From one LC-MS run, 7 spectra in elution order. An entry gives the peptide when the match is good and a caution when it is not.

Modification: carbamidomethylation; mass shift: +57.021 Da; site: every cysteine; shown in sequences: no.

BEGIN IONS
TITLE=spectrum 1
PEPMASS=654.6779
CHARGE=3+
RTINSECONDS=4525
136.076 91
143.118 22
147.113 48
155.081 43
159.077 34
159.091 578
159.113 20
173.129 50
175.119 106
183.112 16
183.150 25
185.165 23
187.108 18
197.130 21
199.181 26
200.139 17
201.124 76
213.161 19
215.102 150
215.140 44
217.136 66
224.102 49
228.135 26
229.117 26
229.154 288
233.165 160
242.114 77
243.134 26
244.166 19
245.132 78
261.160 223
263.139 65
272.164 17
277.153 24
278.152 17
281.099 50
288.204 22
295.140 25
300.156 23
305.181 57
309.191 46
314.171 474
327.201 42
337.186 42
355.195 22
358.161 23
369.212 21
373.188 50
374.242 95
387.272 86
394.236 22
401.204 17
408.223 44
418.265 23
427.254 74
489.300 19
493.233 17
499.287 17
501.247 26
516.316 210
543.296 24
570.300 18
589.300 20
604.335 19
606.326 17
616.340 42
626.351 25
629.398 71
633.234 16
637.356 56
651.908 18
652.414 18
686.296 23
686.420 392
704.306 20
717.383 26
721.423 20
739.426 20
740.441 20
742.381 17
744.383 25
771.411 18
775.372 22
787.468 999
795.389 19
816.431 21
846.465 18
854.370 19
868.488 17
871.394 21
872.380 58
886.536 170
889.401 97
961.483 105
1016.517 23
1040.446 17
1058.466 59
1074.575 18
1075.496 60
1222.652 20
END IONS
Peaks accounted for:
* 136.076 = imm Y
* 155.081 = b2
* 159.077 = internal TG
* 159.091 = imm W
* 173.129 = internal SI-CO
* 175.119 = y1
* 183.112 = internal SI-H2O
* 185.165 = internal VL-CO
* 201.124 = internal SI
* 213.161 = internal VL
* 215.140 = internal IE-CO
* 224.102 = b3-H2O
* 229.117 = internal EV
* 242.114 = b3
* 243.134 = internal IE
* 288.204 = y2
* 300.156 = internal GIE
* 327.201 = a4
* 337.186 = b4-H2O
* 355.195 = b4
* 369.212 = internal PSIA
* 387.272 = y3
* 394.236 = y7^2
* 401.204 = internal TGIE
* 408.223 = b5-H2O
* 499.287 = y4-NH3
* 501.247 = internal NWVT
* 516.316 = y4
* 589.300 = b6
* 629.398 = y5
* 686.420 = y6
* 787.468 = y7
* 871.394 = b9-H2O
* 872.380 = b9-NH3
* 886.536 = y8
* 889.401 = b9
* 1058.466 = b10-NH3
* 1075.496 = b10
Best hit: GPSIAYDANWVTGIEVLR via the M+1 peak [very high]
Backbone bonds with an ion: 13 of 17
Measured neutral mass: 1961.012 Da (M+1 peak)

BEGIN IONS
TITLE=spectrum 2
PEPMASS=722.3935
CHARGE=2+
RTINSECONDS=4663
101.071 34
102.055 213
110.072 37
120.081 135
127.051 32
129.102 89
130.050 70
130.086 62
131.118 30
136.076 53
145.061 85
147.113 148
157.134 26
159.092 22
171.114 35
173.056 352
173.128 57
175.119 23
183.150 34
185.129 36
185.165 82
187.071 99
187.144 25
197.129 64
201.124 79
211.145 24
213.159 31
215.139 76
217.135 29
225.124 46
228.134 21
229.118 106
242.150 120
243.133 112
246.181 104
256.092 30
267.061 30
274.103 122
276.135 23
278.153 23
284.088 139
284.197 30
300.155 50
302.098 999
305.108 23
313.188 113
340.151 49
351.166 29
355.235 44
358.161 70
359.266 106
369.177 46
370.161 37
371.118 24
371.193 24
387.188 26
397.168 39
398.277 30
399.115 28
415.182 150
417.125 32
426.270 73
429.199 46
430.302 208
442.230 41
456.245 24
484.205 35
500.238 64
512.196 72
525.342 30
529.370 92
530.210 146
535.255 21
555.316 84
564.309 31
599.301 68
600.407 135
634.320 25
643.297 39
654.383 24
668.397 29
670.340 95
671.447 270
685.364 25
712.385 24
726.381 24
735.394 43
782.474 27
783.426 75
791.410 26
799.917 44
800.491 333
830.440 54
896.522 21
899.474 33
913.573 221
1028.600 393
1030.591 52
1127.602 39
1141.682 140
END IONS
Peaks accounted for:
* 102.055 = imm E
* 129.102 = y1-H2O
* 130.086 = y1-NH3
* 145.061 = a2
* 147.113 = y1
* 157.134 = internal AL-CO
* 171.114 = internal AV
* 173.056 = b2
* 185.129 = internal AL
* 185.165 = internal LV-CO
* 187.071 = internal GE
* 201.124 = internal LD-CO
* 213.159 = internal LV
* 215.139 = internal EL-CO
* 225.124 = internal EL-H2O
* 229.118 = internal LD
* 242.150 = internal AAV
* 243.133 = internal EL
* 246.181 = y2
* 274.103 = a3
* 284.088 = b3-H2O
* 284.197 = internal VAL
* 300.155 = internal GEL
* 302.098 = b3
* 313.188 = internal AAVA
* 340.151 = internal ELD-H2O
* 355.235 = internal AVAL
* 358.161 = internal ELD
* 359.266 = y3
* 371.193 = internal EAAV
* 387.188 = a4
* 397.168 = b4-H2O
* 415.182 = b4
* 429.199 = internal DLEA
* 430.302 = y4
* 512.196 = b5-H2O
* 529.370 = y5
* 530.210 = b5
* 600.407 = y6
* 643.297 = b6
* 671.447 = y7
* 782.474 = y8-H2O
* 800.491 = y8
* 913.573 = y9
* 1028.600 = y10
* 1141.682 = y11
Best hit: DGELDLEAAVALVK via the M+1 peak [very high]
Backbone bonds with an ion: 12 of 13
Measured neutral mass: 1442.772 Da (M+1 peak)

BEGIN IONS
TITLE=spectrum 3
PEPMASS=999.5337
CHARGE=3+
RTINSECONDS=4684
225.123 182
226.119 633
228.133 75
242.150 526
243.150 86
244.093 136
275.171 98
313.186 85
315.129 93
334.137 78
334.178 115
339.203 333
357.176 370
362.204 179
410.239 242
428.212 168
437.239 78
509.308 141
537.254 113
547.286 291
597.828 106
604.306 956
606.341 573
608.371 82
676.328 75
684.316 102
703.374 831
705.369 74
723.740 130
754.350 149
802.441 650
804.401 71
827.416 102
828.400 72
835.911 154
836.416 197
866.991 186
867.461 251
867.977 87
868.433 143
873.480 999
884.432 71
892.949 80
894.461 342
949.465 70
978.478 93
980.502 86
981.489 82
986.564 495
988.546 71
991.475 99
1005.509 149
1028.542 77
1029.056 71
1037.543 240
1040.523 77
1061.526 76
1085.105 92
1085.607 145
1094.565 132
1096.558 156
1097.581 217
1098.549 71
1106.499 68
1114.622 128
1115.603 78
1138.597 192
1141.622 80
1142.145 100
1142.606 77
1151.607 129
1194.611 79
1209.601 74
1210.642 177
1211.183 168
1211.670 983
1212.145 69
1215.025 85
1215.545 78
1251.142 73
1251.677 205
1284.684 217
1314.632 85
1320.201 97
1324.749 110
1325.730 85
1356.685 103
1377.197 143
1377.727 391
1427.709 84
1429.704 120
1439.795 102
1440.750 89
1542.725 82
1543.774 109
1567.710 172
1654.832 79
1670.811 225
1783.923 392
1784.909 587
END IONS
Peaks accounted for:
* 225.123 = b2-NH3
* 226.119 = internal PQ
* 242.150 = b2
* 244.093 = internal QD
* 275.171 = y3
* 313.186 = internal QIA
* 315.129 = internal QDA
* 339.203 = internal LPQ
* 357.176 = b3
* 362.204 = y4
* 410.239 = internal PQIA
* 428.212 = b4
* 437.239 = y10^2
* 509.308 = internal PQIAV
* 547.286 = y6
* 597.828 = y13-NH3^2
* 604.306 = y7
* 606.341 = y13^2
* 676.328 = b6
* 703.374 = y8
* 802.441 = y9
* 804.401 = b7
* 827.416 = b15-NH3^2
* 835.911 = b15^2
* 836.416 = b15^2 13C
* 873.480 = y10
* 986.564 = y11
* 1097.581 = y12-NH3
* 1114.622 = y12
* 1151.607 = y23-NH3^2
* 1210.642 = b11
* 1211.670 = y13
* 1324.749 = y14
* 1377.197 = y27^2
* 1439.795 = y15
* 1670.811 = b15
* 1783.923 = b16
Best hit: LQDAFTQLGVHMTLDLPQIAVVGGQSAGK via the M+2 peak [very high]
Backbone bonds with an ion: 18 of 28
Measured neutral mass: 2995.579 Da (M+2 peak)

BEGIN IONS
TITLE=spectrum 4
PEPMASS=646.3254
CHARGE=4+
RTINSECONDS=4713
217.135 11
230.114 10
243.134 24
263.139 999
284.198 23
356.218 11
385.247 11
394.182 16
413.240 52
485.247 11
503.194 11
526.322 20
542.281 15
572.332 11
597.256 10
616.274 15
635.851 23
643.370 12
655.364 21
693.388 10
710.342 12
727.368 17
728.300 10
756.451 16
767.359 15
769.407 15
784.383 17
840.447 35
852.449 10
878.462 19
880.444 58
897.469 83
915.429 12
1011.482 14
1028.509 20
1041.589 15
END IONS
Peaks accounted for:
* 572.332 = y4
* 635.851 = y11^2
* 643.370 = y5
* 756.451 = y6
* 1041.589 = y9
Best hit: STYFNTPMEQITQADVLAHLFR [low]
Measured neutral mass: 2581.272 Da

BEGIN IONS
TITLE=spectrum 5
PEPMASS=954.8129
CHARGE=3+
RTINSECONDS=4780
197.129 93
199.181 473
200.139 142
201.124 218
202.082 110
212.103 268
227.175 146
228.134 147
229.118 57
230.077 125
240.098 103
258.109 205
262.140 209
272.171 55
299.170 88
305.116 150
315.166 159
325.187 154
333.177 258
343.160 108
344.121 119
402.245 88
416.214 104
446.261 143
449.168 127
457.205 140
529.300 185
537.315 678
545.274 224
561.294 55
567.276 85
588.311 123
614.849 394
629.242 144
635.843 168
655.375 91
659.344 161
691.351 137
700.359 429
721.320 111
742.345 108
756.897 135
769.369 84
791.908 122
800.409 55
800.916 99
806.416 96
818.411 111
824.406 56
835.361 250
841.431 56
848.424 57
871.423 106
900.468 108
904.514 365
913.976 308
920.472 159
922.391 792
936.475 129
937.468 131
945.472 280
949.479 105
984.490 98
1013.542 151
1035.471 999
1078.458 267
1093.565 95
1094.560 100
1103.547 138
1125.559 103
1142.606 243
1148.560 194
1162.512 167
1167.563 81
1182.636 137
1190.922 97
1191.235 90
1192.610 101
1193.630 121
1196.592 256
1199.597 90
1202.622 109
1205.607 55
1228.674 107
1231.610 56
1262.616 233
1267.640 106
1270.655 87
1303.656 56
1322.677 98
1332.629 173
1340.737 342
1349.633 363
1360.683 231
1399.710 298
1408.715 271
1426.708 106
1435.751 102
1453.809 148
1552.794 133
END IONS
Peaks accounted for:
* 201.124 = b2
* 262.140 = y2
* 315.166 = y3-H2O
* 333.177 = y3
* 416.214 = b4
* 446.261 = y4
* 529.300 = b5
* 561.294 = y5
* 635.843 = b11^2
* 691.351 = b12-H2O^2
* 700.359 = b12^2
* 721.320 = y6
* 756.897 = b13^2
* 791.908 = b14-NH3^2
* 800.409 = b14^2
* 800.916 = b14^2 13C
* 835.361 = y7
* 848.424 = b15-H2O^2
* 900.468 = b8
* 913.976 = b16^2
* 922.391 = y8
* 1035.471 = y9
* 1142.606 = b10
* 1148.560 = y10
* 1199.597 = b21-H2O^2
* 1262.616 = y11
* 1270.655 = b11
* 1332.629 = y12-NH3
* 1349.633 = y12
* 1399.710 = b12
Best hit: SLTNLKENLEQEISNILSNCDLADK via the M+1 peak [very high]
Backbone bonds with an ion: 18 of 24
Measured neutral mass: 2861.417 Da (M+1 peak)

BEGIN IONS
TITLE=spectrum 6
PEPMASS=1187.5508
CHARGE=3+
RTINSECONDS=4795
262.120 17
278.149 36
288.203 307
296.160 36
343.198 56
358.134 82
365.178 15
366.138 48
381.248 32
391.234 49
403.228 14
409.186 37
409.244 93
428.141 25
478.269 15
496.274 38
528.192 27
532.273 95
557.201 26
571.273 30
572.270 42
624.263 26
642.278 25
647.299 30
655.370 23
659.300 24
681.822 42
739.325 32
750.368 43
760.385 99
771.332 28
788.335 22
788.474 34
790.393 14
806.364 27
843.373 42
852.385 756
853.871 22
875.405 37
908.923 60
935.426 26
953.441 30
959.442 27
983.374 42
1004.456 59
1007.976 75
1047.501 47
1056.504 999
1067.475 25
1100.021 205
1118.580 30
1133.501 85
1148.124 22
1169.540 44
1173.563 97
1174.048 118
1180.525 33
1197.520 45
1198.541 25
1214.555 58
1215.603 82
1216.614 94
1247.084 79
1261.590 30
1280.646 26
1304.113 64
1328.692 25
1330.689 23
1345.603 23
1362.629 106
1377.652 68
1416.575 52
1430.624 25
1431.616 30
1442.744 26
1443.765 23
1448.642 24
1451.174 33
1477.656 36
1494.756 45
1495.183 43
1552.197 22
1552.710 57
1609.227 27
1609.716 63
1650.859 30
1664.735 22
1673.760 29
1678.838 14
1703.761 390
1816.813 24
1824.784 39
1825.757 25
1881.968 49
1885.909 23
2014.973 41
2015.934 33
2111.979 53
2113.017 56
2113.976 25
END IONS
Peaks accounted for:
* 262.120 = internal FN
* 278.149 = internal PPT-H2O
* 288.203 = y2
* 296.160 = internal PPT
* 343.198 = b3
* 358.134 = internal QND
* 403.228 = y3
* 409.186 = internal FFN
* 409.244 = internal PPTI
* 532.273 = y4
* 571.273 = internal PEDTK
* 572.270 = b5
* 642.278 = b6-NH3
* 647.299 = y5
* 659.300 = b6
* 681.822 = y11^2
* 739.325 = y12^2
* 760.385 = y6
* 806.364 = b7
* 843.373 = y14-H2O^2
* 852.385 = y14^2
* 875.405 = y7
* 908.923 = y15^2
* 935.426 = b8-H2O
* 953.441 = b8
* 959.442 = y16^2
* 1004.456 = y8
* 1007.976 = y17^2
* 1047.501 = y18-H2O^2
* 1056.504 = y18^2
* 1067.475 = b9
* 1100.021 = y19^2
* 1133.501 = y9
* 1173.563 = y20^2
* 1197.520 = b10-NH3
* 1214.555 = b10
* 1247.084 = y21^2
* 1261.590 = y10
* 1304.113 = y22^2
* 1345.603 = y11-NH3
* 1362.629 = y11
* 1377.652 = y23^2
* 1430.624 = b12-H2O
* 1431.616 = b12-NH3
* 1448.642 = b12
* 1451.174 = y24^2
* 1477.656 = y12
* 1552.197 = y26^2
* 1552.710 = y26^2 13C
* 1609.227 = y27^2
* 1609.716 = y27^2 13C
* 1664.735 = y28-NH3^2
* 1703.761 = y14
* 1816.813 = y15
* 2014.973 = y17
* 2111.979 = y18
Best hit: TIQNDSFFNFFSPPTIPEDTKEEDLDEDLR via the M+1 peak [very high]
Backbone bonds with an ion: 25 of 29
Measured neutral mass: 3559.631 Da (M+1 peak)

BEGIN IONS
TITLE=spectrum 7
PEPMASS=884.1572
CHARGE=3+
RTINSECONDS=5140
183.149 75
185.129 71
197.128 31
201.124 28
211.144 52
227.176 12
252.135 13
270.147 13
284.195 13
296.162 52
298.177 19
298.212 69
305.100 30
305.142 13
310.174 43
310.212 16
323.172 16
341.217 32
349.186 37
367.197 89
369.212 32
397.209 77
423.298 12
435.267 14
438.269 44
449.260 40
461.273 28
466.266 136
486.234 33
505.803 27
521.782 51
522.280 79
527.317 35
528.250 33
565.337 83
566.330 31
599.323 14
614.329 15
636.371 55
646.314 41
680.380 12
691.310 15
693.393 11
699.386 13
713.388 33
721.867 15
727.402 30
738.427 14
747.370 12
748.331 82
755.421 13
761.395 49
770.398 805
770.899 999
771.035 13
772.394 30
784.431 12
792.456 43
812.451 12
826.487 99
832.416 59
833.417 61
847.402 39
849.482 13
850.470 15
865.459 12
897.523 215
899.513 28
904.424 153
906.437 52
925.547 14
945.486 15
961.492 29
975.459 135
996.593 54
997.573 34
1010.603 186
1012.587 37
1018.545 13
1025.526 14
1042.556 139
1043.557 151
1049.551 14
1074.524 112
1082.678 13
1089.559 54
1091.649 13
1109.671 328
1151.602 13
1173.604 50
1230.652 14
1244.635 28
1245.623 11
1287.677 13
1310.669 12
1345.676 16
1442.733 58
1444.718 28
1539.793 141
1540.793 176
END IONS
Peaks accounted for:
* 185.129 = internal LA
* 197.128 = internal VP
* 252.135 = internal PTA-H2O
* 270.147 = internal PTA
* 284.195 = b3
* 296.162 = internal PPT
* 298.212 = internal LAL
* 310.174 = y2
* 310.212 = internal LVP
* 341.217 = internal AVVA
* 367.197 = internal PPTA
* 369.212 = internal PTAV
* 397.209 = y3
* 449.260 = b8^2
* 466.266 = internal PPTAV
* 486.234 = internal DWLA
* 505.803 = b9^2
* 527.317 = b5
* 528.250 = y4
* 565.337 = internal PPTAVV
* 691.310 = y5
* 713.388 = b6
* 721.867 = y14^2
* 738.427 = b14^2
* 748.331 = y6
* 761.395 = y15-H2O^2
* 770.398 = y15^2
* 770.899 = y15^2 13C
* 826.487 = b7
* 847.402 = y7
* 897.523 = b8
* 904.424 = y8
* 975.459 = y9
* 1010.603 = b9
* 1074.524 = y10
* 1091.649 = b10-H2O
* 1109.671 = b10
* 1173.604 = y11
* 1230.652 = y23-H2O^2
* 1244.635 = y12
* 1345.676 = y13
* 1442.733 = y14
* 1539.793 = y15
* 1540.793 = y15 13C
Best hit: LGIKDWLALVPPTAVVAGVGYMSYK via the M+2 peak [very high]
Backbone bonds with an ion: 20 of 24
Measured neutral mass: 2649.450 Da (M+2 peak)

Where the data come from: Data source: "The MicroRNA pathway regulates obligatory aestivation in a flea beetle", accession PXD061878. Organism(s): Psylliodes chrysocephalus. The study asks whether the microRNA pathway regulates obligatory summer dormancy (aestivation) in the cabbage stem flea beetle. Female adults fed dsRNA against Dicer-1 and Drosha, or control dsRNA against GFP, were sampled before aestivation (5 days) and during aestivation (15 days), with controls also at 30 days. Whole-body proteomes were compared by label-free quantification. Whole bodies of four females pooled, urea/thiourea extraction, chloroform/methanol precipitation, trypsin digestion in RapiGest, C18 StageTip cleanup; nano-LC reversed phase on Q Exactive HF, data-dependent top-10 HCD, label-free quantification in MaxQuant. The sample: material: whole body, adult females (pool of 4). Protein digestion was performed with trypsin. Frag. method: HCD.